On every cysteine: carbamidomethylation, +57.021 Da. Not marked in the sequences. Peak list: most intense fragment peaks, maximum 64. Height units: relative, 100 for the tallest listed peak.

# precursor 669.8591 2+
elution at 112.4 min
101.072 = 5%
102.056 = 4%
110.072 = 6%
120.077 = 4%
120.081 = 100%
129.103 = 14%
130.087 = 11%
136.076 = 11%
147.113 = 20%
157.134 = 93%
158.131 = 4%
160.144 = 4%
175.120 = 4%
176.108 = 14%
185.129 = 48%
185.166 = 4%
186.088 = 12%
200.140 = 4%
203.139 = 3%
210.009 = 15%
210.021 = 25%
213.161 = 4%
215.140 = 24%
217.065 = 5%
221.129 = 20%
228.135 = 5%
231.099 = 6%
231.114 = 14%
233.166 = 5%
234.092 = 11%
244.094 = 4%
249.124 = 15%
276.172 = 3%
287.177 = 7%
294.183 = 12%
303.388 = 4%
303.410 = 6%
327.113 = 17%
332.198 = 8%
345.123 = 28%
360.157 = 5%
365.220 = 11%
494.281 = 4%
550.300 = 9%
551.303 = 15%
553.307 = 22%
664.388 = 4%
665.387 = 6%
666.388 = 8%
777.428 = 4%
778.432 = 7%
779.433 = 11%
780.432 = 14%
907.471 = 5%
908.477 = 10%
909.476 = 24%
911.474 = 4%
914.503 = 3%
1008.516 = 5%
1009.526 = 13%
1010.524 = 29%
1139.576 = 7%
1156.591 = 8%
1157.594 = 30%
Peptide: AIFTENIGQAFK, 0.99
Bonds covered: 7 of 11
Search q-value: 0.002
Species: Drosophila melanogaster
Observed mass: 1337.704 Da
Cleavage: one end was not made by the enzyme
Peak identities:
immonium Q	101.072
immonium E	102.056
immonium F	120.081
y1-H2O	129.103
y1-NH3	130.087
y1	147.113
a2	157.134
b2	185.129
y2-H2O	276.172
y2	294.183
b3	332.198
y3	365.220
y5	550.300
y7	777.428

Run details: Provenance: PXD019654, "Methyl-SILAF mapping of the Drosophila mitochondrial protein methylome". Sample species: Drosophila melanogaster. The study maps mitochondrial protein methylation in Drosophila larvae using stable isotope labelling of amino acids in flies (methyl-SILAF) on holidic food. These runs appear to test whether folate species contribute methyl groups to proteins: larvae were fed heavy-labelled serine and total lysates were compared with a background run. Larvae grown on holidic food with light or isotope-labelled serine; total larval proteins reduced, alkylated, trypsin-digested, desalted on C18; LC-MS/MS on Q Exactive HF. The digest was prepared with trypsin. The method of fragmentation was HCD.